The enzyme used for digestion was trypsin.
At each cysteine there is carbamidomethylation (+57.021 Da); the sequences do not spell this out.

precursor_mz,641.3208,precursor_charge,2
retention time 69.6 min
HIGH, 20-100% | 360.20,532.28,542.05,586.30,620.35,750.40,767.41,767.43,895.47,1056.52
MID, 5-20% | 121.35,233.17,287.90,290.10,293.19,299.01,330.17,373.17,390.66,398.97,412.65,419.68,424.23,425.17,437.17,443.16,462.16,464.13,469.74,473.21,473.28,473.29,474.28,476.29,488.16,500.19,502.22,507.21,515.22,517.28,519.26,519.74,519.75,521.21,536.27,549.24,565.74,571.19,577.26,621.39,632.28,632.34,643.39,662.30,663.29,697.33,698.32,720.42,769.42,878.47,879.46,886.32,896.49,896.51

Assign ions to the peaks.
360.20 (y3); 473.28 (y4); 515.22 (b4); 519.75 (y8-NH3 2+); 620.35 (y5); 662.30 (b5); 750.40 (y6-NH3); 767.43 (y6); 878.47 (y7-NH3); 895.47 (y7)

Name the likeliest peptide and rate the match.
(+42.01)-AICQFFLQGR
Confidence: high
Could also be: none found

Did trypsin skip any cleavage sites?
Zero.